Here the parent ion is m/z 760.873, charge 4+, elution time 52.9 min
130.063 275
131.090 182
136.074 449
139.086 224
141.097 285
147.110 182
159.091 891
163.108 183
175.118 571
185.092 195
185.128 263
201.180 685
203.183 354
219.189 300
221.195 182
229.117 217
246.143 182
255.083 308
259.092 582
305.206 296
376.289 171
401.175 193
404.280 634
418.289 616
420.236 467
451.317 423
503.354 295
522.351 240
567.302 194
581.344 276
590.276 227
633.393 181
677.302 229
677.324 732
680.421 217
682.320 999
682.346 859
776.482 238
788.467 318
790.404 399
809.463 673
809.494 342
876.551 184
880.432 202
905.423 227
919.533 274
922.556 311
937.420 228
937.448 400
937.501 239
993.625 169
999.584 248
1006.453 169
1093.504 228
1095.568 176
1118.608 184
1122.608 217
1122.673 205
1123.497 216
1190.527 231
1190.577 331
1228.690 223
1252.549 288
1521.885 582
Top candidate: [+304.2054]-DFDPTGWELALVTTPSTDISSVNDR
Match probability: 0.90
Formula: C126[13C]7H206N33[15N]O47 | Bond coverage: 14 of 24 | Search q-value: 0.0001 | From protein: ENTH domain-containing protein (Ahy_B03g061920, A0A444ZSD6) | Protein's organism: Arachis hypogaea | Order not shown by the fragments: P4-T5, W7-E8, L9-T14, S21-D24
Fragment matches: {"175.118": "y1+", "590.276": "y5+", "677.324": "y6+", "790.404": "y7+", "905.423": "y8+", "1006.453": "y9+", "1093.504": "y10+", "1190.577": "y11+", "420.236": "b1+", "567.302": "b2+", "682.320": "b3+", "880.432": "b5+", "937.448": "b6+", "1252.549": "b8+", "159.091": "imm W"}

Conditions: The analysed material came from Arachis hypogaea. Sample conditions: run type: fraction series; material: shell; extract: high-pH reversed-phase peptide fraction; itraq channels: mixed treatment conditions. Protein cleavage by trypsin. MS used: TripleTOF 5600.